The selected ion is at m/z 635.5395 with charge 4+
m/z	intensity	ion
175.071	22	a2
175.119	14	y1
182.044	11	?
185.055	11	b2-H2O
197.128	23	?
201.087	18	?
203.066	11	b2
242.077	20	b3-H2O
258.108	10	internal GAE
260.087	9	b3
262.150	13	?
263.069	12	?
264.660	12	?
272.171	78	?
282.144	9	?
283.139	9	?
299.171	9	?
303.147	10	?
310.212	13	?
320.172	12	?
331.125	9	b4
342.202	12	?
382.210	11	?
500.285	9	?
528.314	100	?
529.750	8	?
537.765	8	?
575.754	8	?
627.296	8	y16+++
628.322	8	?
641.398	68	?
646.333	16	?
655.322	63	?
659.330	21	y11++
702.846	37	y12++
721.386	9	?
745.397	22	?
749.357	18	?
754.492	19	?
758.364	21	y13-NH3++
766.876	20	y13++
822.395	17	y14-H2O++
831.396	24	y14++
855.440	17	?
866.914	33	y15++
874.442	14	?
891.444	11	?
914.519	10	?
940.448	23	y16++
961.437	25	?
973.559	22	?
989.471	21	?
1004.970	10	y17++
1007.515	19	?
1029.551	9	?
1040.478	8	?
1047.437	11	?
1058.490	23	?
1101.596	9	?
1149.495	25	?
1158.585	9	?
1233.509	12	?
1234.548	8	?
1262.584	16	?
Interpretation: DSGAEAEFAEQSSESKEH[Carbamidomethyl]AGLFR
Certainty: doubtful, 35%
Next best: DSGAEAEFAEQSSESK[Carbamidomethyl]EHAGLFR [doubtful, 25%]; DSGAEAEFAEQSSESKE[Carbamidomethyl]HAGLFR [doubtful, 10%]; DSGAEAEFAEQSSE[Carbamidomethyl]SKEHAGLFR [doubtful, 5%]
Precursor neutral mass: 2538.129 Da

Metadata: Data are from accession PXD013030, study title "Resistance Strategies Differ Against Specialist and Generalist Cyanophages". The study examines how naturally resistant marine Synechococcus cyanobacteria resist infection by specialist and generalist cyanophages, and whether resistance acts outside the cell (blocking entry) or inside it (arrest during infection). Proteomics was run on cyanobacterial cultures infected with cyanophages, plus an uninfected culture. Sample details: organism: Synechococcus; treatment: cyanophage infection. The proteins were cleaved with trypsin. The measurements used Q Exactive as the mass spectrometer and HCD for fragmentation.